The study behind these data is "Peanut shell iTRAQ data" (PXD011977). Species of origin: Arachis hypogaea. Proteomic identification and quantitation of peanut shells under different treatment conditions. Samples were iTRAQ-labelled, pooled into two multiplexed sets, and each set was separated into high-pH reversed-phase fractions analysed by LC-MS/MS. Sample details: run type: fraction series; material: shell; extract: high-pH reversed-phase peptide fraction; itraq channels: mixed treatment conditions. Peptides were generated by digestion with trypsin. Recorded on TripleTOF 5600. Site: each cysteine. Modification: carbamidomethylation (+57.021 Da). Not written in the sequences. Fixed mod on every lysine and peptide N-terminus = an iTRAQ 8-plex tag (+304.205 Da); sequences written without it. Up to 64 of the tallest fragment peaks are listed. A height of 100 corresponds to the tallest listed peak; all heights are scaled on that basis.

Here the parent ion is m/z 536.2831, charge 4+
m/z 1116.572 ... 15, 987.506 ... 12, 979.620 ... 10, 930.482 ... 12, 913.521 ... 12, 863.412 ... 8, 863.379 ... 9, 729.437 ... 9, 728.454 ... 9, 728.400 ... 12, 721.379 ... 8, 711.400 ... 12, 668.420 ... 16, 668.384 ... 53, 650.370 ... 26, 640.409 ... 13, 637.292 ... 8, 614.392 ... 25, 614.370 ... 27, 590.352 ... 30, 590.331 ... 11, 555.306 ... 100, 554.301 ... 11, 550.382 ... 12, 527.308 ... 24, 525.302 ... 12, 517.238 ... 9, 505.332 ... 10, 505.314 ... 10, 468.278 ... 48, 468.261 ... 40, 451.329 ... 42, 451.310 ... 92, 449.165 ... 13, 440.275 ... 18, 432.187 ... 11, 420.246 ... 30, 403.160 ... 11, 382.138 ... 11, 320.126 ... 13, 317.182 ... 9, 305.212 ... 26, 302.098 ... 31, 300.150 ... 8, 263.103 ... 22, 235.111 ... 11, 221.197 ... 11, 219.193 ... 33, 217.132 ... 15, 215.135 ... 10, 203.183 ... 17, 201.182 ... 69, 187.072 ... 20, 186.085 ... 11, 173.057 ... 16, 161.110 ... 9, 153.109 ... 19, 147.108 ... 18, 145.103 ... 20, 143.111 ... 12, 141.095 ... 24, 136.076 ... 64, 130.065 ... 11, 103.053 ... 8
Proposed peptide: YSIFDGEIGQNYK
Certainty: near certain, 99%
Competing matches: -
Chemical formula: C84[13C]14H148N22[15N]2O29
Monoisotopic mass: 2141.1254 Da
Share of listed intensity explained: 45%
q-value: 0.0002
Source protein: Bet v I/Major latex protein domain-containing protein (Ahy_B07g088131, A0A444YDU9)
Location: 85-97
Organism: Arachis hypogaea
Residues whose order the peaks leave open: F4-D5, G9-N11
Interpreted peaks:
| m/z | ion |
|---|---|
| 451.310 | y1 |
| 614.392 | y2 |
| 913.521 | y5 |
| 468.278 | b1 |
| 555.306 | b2 |
| 668.384 | b3 |
| 930.482 | b5 |
| 987.506 | b6 |
| 1116.572 | b7 |
| 711.400 | y3-NH3 |
| 650.370 | b3-H2O |
| 440.275 | a1 |
| 527.308 | a2 |
| 640.409 | a3 |
| 302.098 | internal DGE |
| 320.126 | internal FDG |
| 449.165 | internal FDGE |
| 136.076 | imm(Y) |
| 305.212 | tag ion |